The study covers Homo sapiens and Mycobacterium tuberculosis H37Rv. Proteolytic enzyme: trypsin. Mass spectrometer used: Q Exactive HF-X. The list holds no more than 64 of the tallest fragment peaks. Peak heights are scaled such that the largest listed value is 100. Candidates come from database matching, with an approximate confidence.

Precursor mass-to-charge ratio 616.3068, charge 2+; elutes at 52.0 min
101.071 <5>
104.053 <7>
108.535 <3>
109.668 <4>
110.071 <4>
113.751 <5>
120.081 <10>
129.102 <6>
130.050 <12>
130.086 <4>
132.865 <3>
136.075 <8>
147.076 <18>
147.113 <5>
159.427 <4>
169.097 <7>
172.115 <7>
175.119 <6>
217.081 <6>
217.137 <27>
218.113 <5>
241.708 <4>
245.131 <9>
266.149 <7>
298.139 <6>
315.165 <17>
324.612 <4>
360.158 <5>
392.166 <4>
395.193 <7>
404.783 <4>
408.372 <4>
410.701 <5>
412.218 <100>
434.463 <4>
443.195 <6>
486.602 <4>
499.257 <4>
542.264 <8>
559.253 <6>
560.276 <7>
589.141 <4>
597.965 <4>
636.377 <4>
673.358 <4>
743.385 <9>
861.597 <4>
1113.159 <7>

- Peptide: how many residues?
  Residues: 11.

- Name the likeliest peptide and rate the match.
  #1 MIDTVLM[+15.9949]PPAQ, 99%

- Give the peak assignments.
  Q immonium = 101.071; M immonium = 104.053; y1-NH3 = 130.050; y1 = 147.076; int(PA) = 169.097; int(DT) = 217.081; a2 = 217.137; y2 = 218.113; b2 = 245.131; int(PPA) = 266.149; y3-NH3 = 298.139; y3 = 315.165; b3 = 360.158; y4-NH3 = 395.193; y4 = 412.218; b4-H2O = 443.195; b5-H2O = 542.264; y5 = 559.253; b5 = 560.276; b6 = 673.358

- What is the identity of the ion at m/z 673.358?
  The m/z 673.358 peak is b6, meaning the first 6 residues (MIDTVL), charge 1+.

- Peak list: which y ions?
  y1, y2, y3, y4 and y5.

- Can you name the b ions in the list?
  b2, b3, b5 and b6.

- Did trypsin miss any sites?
  No, none.